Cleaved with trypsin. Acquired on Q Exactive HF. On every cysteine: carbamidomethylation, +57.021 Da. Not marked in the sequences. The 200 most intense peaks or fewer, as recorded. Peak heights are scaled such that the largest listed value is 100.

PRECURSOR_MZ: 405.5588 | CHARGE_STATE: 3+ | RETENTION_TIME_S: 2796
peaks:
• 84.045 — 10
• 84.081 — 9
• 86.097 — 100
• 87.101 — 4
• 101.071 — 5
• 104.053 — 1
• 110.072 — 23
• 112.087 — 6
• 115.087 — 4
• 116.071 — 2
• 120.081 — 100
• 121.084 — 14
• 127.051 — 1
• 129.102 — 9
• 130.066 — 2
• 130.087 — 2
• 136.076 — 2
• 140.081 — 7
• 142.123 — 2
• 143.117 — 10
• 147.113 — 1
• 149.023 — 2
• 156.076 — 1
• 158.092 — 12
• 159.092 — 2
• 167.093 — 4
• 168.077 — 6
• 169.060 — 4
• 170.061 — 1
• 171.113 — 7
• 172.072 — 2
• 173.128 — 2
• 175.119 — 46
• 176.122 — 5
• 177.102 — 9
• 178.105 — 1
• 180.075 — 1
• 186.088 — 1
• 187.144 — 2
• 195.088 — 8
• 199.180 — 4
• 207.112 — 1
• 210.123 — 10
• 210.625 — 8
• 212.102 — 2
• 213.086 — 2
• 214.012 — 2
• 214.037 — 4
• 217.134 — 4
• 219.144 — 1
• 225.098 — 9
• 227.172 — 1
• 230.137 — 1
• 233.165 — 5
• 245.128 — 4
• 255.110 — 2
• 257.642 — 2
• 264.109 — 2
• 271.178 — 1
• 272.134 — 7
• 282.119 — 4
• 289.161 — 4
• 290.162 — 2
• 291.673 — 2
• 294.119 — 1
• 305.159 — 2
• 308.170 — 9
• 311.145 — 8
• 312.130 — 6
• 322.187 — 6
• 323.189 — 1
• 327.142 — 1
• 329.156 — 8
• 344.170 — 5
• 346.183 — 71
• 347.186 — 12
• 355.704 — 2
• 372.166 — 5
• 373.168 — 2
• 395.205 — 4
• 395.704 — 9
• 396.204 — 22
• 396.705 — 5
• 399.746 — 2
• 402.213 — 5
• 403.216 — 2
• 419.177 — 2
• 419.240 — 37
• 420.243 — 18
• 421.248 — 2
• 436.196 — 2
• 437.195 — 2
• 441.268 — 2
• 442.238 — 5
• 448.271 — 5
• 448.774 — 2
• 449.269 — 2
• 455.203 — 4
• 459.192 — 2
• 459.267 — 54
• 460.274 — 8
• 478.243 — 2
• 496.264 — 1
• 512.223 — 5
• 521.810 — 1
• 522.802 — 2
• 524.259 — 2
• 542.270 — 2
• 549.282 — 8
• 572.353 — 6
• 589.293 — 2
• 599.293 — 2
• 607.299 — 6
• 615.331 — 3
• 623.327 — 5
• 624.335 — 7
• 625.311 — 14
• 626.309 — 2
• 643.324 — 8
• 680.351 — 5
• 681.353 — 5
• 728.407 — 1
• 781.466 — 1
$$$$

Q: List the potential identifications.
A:
- LGHSFTLLGNR - near certain, 99%

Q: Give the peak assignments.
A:
y1 175.119
y2 289.161
y3 346.183
y4 459.267
y4(2+) 230.137
y5 572.353
b2 171.113
b3 308.170
b4 395.205
b5 542.270
b6 643.324
y1-17 158.092
y2-17 272.134
y3-17 329.156
y4-17 442.238
b5-18 524.259
b6-18 625.311
a2 143.117
int(GH-28) 167.093
int(GN) 172.072
int(GH) 195.088
int(HS) 225.098
int(GHS-18) 264.109
int(GHS) 282.119
int(HSF) 372.166
imm. L/I 86.097
imm. H 110.072
imm. R-17 112.087
imm. F 120.081
imm. L/I isotope 87.101
imm. F isotope 121.084
y1 isotope 176.122
y2 isotope 290.162
y3 isotope 347.186
int(HSF) isotope 373.168
y4 isotope 460.274
b6-18 isotope 626.309

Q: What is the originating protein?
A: Host cell factor Kelch-repeats domain-containing protein (DPMN_005634, A0A9D4MQ12), residues 127 to 137.